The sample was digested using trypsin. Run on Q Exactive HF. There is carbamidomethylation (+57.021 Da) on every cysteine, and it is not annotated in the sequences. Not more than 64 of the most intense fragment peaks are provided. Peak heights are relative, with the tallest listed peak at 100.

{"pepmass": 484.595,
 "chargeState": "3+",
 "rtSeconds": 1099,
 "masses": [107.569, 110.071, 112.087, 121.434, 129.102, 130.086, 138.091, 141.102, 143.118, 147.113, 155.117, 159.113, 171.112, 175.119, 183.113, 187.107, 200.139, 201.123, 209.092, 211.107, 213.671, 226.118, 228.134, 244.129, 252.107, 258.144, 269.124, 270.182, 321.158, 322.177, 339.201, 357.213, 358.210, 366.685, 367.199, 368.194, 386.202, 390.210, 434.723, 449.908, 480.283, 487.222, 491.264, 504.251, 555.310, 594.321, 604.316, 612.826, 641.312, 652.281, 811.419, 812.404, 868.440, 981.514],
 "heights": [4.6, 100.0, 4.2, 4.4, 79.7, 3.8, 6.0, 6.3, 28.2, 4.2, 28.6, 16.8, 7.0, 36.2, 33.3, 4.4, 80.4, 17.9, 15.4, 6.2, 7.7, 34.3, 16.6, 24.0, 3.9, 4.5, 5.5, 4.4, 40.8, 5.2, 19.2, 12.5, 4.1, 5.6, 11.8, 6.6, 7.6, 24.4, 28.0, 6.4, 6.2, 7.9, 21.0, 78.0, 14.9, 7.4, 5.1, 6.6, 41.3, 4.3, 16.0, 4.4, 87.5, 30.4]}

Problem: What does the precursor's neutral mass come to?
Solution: Mass (neutral) 1450.763 Da, computed as (m/z − 1.00728) × 3.

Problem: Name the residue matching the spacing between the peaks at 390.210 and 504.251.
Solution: gap=114.041; residue=asparagine (N); residue mass=114.043

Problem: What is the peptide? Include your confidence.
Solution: NLDKLGGLHNSQR (almost certain, 99%)

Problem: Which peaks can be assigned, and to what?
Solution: imm H at 110.071; y8 at 868.440; a2 at 200.139; y4 at 504.251; y5 at 641.312; y5++ at 321.158; y1 at 175.119; y9 at 981.514; internal LG-CO at 143.118; y8++ at 434.723; y3 at 390.210; internal DK at 244.129; y9++ at 491.264; b2 at 228.134; y7 at 811.419; y10++ at 555.310; internal LDK at 357.213; y4-NH3 at 487.222; internal LG at 171.112; y11++ at 612.826; b2-NH3 at 211.107; y11-NH3++ at 604.316; imm R-NH3 at 112.087